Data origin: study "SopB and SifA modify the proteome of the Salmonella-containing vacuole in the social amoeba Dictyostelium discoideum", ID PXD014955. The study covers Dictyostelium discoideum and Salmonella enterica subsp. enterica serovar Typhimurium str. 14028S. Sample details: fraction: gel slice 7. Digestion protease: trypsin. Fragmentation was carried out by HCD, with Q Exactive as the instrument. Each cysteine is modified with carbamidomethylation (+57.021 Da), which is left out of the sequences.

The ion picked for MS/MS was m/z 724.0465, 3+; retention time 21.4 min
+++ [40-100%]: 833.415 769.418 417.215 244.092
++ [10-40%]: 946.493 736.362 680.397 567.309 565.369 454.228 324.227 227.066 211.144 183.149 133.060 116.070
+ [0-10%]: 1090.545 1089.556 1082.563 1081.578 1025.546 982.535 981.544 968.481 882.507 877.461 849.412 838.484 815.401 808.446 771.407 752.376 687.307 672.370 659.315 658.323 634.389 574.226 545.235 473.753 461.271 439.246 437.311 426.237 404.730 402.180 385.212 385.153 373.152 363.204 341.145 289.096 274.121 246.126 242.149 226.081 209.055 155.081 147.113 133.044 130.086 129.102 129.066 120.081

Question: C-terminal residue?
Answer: Lysine (K)

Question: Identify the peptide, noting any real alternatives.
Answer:
- DQPIILQCLE[+14.0157]LPGAM[+15.9949]NSLK, fairly high

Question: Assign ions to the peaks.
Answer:
129.066 internal GA
129.102 y1-H2O
130.086 y1-NH3
133.044 C(cam) immonium
147.113 y1
155.081 internal PG
183.149 internal PI-CO
211.144 internal PI
226.081 b2-H2O
227.066 b2-NH3
242.149 internal LQ
244.092 b2
246.126 internal CL-CO
274.121 internal CL
289.096 internal QC
324.227 internal PII
341.145 b3
373.152 internal PGAM[+15.9949]
385.212 y8-CH4SO 2+
402.180 internal LQC
417.215 y8 2+
437.311 internal PIIL
454.228 b4
461.271 y4
473.753 y9 2+
545.235 internal QCLE[+14.0157]
565.369 internal PIILQ
567.309 b5
574.226 internal PGAM[+15.9949]NS
672.370 y7-CH4SO
680.397 b6
736.362 y7
769.418 y8-CH4SO
808.446 b7
815.401 y8-H2O
833.415 y8
882.507 y9-CH4SO
946.493 y9
968.481 b8
1081.578 b9
1089.556 y10

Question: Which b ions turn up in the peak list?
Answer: b2, b3, b4, b5, b6, b7, b8 and b9.

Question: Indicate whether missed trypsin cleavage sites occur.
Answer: Count: 0.

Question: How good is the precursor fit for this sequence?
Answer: With a calculated m/z of 724.0464, the error comes to +0.1 ppm.

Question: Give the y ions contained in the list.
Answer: y1, y4, y7, y8, y9 and y10.